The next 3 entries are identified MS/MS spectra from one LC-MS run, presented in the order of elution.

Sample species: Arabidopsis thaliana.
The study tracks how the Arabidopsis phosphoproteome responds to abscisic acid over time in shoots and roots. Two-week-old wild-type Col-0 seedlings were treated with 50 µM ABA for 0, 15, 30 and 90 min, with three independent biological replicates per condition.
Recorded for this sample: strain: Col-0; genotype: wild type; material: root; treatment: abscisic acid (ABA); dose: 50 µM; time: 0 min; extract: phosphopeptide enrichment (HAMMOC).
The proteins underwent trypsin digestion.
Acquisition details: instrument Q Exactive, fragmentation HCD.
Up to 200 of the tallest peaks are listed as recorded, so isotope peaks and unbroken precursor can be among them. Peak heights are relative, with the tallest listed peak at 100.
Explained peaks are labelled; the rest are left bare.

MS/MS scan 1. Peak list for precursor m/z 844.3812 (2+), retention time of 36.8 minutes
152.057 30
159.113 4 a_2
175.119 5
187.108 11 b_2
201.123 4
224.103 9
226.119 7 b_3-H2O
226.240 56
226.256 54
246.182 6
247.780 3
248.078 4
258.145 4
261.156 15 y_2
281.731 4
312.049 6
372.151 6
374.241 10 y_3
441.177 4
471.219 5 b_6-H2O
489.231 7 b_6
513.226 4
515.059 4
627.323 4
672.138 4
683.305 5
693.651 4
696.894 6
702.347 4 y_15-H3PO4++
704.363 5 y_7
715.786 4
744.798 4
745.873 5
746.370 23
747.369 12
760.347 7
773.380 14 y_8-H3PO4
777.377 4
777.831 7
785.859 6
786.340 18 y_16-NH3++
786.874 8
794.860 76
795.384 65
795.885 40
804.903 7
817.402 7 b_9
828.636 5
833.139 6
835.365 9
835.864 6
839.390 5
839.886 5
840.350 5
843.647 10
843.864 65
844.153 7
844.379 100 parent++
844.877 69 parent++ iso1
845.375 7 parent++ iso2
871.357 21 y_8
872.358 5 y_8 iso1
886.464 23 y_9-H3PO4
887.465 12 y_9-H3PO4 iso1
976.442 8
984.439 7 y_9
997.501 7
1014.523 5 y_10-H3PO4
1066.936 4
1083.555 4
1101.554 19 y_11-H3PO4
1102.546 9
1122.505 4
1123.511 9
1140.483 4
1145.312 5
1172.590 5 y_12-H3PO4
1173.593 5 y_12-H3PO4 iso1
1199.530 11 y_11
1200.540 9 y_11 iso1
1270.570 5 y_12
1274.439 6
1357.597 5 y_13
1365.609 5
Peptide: VSGSSASQIS[Phospho]GGSELNK
Assignment confidence: 0.85
Also possible: VSGSSASQISGGS[Phospho]ELNK - 0.15
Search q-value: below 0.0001

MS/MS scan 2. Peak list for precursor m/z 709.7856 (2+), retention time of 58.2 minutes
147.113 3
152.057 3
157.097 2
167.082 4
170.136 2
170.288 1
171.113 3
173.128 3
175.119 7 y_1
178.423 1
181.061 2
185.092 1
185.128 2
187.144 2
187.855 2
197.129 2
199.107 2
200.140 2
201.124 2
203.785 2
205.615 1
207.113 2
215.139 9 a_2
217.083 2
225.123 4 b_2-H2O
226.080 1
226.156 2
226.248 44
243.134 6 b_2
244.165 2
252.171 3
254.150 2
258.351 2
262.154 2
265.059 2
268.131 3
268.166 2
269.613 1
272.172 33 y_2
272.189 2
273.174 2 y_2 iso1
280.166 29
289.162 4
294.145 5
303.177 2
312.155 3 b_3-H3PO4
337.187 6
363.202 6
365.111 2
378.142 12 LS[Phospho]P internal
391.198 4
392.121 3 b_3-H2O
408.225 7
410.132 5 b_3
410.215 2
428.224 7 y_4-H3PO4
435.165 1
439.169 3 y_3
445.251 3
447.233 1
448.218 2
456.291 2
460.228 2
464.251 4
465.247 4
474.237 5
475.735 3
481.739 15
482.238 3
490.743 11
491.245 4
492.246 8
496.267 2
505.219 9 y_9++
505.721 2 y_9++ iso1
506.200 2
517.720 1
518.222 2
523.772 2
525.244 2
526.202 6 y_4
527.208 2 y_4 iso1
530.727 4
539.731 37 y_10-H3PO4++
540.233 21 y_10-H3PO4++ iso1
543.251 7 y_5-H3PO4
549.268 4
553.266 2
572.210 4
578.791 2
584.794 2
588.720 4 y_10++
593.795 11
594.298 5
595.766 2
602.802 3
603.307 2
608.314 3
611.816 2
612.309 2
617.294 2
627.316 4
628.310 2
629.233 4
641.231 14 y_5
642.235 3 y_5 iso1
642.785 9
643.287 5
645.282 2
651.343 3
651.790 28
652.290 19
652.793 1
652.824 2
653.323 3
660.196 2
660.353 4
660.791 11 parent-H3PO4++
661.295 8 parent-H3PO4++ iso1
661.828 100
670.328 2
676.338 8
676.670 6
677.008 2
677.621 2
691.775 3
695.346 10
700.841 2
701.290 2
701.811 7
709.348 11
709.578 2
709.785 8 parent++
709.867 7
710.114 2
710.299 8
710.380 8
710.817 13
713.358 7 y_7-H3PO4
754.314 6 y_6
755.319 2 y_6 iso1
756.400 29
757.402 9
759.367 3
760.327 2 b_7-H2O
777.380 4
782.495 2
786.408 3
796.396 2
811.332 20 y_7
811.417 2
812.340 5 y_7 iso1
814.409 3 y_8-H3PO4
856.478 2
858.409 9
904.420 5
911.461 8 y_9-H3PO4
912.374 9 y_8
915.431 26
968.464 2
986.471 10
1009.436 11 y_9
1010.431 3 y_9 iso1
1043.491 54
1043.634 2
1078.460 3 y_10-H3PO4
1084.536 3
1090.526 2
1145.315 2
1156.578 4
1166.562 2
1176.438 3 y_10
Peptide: ELS[Phospho]PTGLDSS[Phospho]PR
Assignment confidence: 0.95
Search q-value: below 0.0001

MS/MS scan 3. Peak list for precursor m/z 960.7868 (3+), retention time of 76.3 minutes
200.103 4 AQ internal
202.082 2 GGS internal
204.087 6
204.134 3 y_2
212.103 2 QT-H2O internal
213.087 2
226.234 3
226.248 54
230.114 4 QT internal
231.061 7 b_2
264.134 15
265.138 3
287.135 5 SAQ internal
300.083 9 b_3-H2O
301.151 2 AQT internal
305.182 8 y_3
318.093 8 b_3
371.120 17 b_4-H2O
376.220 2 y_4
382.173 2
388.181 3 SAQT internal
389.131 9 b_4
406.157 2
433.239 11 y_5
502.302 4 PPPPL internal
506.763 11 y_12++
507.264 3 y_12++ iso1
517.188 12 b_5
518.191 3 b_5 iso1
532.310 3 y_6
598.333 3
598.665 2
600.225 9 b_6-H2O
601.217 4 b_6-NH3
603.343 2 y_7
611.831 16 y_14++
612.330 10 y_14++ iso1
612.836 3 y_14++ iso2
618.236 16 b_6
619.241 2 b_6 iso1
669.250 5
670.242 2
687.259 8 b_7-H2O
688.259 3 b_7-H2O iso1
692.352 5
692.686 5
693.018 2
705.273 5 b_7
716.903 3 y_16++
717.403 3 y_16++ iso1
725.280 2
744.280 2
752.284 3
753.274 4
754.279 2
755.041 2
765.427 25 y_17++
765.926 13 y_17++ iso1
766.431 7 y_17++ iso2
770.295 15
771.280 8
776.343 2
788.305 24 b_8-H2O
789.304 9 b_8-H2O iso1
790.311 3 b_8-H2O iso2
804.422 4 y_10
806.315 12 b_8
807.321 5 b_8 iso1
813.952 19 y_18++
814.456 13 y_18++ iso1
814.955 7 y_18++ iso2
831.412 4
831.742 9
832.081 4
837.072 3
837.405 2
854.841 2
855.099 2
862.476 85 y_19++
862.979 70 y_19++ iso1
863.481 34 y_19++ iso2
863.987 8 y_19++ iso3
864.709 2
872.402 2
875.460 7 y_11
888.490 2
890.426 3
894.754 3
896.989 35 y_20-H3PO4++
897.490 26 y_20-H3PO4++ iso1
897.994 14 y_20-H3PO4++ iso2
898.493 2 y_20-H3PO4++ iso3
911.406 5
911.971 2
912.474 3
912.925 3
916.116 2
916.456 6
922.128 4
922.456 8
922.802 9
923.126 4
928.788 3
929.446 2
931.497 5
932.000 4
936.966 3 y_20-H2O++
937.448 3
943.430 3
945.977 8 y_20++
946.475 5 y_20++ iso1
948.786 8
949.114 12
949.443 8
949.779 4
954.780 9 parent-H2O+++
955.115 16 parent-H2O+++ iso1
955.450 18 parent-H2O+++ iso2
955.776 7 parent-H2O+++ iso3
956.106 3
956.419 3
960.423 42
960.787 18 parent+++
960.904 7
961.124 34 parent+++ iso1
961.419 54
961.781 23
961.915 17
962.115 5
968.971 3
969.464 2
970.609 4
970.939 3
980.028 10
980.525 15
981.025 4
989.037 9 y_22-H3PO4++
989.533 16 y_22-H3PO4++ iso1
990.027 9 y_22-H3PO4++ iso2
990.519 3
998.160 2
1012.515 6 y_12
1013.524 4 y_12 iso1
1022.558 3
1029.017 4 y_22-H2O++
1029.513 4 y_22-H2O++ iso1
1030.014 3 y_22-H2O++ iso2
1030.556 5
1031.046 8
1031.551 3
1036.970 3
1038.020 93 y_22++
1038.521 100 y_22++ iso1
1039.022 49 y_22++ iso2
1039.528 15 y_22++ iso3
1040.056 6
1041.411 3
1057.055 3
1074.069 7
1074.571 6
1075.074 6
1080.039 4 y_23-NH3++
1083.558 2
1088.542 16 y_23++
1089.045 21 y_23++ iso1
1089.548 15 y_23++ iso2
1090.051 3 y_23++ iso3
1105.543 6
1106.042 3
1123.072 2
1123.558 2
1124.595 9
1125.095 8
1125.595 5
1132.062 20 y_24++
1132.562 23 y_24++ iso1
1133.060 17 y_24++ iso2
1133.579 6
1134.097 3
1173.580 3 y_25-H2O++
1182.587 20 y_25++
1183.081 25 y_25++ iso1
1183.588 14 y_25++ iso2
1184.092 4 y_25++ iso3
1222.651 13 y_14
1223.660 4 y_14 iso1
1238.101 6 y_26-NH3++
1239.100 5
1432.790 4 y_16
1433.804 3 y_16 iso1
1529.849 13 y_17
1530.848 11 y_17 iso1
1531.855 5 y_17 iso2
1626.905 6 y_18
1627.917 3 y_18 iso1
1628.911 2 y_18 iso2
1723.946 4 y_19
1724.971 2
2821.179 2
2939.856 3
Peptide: DDSAQTSTPSS[Phospho]PPPPLPIHAGGSAVGATGK
Assignment confidence: 0.99
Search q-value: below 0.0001